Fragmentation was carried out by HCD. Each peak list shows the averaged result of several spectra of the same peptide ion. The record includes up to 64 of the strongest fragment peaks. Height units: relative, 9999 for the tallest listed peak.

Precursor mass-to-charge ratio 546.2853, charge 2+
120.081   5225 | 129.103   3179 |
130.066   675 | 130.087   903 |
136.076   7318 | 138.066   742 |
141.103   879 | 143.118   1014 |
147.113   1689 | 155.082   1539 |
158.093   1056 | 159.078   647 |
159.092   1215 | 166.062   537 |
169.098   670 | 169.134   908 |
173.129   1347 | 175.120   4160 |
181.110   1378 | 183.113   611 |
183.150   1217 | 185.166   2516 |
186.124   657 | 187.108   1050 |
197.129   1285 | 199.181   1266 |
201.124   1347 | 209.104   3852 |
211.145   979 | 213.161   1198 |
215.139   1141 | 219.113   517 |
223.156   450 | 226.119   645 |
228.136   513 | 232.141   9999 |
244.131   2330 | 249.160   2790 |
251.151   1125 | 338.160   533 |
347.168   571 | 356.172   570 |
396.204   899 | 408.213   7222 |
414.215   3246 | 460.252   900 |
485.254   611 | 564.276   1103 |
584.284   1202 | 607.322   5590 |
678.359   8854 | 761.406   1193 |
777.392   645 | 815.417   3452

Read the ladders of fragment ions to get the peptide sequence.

With a charge of 2+, the precursor at m/z 546.2853 amounts to 1090.556 Da as a neutral molecule.

The y series is read from the C-terminus and starts from water plus a proton (19.018):
y1 175.120: +156.102 = R
y2 232.141: +57.021 = G
y3 347.168: +115.027 = D
y4 460.252: +113.084 = L/I
y5 607.322: +147.070 = F
y6 678.359: +71.037 = A
y7 815.417: +137.058 = H
Going from the last y ion to the whole peptide (MH+): 276.15 = a gap that may be L/I + Y (this step gives no order)

b-ion series, N-terminus onward, starting at 1.007 (a proton):
b(n) 414.215: +413.208 = residues left unassigned
b(n) 485.254: +71.039 = A

What the steps support is [gap 276.15]HAFLDGR; they leave the rest open. L = Leu or Ile.

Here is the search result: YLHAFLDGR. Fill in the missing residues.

276.15: YL, 276.147 by calculation
Peptide mass: 1090.556 Da (calculated).

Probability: 99%
Marked peaks:
- y2, 232.14
- y6, 678.36
- imm. Y, 136.08
- y7^2, 408.21
- y5, 607.32
- imm. F, 120.08
- y1, 175.12
- int(HA), 209.10
- y7, 815.42
- b3, 414.22
- a2, 249.16
- int(HA-CO), 181.11
- int(LH), 251.15
- y1-NH3, 158.09
- y4, 460.25
- b3-H2O, 396.20
- b4, 485.25
- y3, 347.17
- int(HAF), 356.17
- int(AF), 219.11
- int(LH-CO), 223.16